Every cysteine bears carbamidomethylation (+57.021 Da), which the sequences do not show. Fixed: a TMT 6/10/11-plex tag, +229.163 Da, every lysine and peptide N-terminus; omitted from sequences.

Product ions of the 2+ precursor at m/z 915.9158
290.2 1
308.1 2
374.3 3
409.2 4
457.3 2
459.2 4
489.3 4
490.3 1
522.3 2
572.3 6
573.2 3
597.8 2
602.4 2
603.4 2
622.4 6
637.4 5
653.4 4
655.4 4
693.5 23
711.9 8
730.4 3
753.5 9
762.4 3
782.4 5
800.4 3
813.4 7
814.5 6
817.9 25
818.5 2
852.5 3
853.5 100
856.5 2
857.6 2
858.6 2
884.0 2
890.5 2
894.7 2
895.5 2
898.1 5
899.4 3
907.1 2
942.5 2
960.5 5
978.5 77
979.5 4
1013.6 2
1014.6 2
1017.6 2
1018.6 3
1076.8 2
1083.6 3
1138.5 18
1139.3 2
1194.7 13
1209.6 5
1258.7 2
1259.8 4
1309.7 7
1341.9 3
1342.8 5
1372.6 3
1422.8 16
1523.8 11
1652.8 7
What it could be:
#1 TQYACPPFDLTEC: 99%
PTMs: only the fixed ones
Chemical formula: C77[13C]4H120N17[15N]O26S2
Monoisotopic mass: 1829.8167 Da
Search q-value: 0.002
Protein match: Cation-independent mannose-6-phosphate receptor (IGF2R, P11717)
Location: 1357-1369
Taxon: Homo sapiens
Termini: one end was not made by the enzyme
Stretches of unproven order: T1-Q2, P6-F8
Ion assignments:
m/z 409.2: y3
m/z 522.3: y4
m/z 637.4: y5
m/z 978.5: y8
m/z 1138.5: y9
m/z 1209.6: y10
m/z 1372.6: y11
m/z 459.2: b2
m/z 622.4: b3
m/z 693.5: b4
m/z 853.5: b5
m/z 1194.7: b8
m/z 1309.7: b9
m/z 1422.8: b10
m/z 1523.8: b11
m/z 1652.8: b12
m/z 960.5: y8-H2O
m/z 979.5: y8 isotope
m/z 1139.3: y9 isotope

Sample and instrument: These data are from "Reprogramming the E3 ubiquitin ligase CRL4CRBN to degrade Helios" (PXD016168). The biological source of the sample is Homo sapiens. Sample conditions: run type: fraction series; strain: Jurkat; material: cells; health: T-cell acute lymphoblastic leukemia cell line; time: 4 hours; tmt channels: vehicle (DMSO) x3, ALV1 1 µM, ALV2 1 µM; fraction: 11. Enzyme: trypsin. Which instrument and fragmentation? Orbitrap Fusion Lumos and CID. Fragment m/z values are accurate only to about 0.5.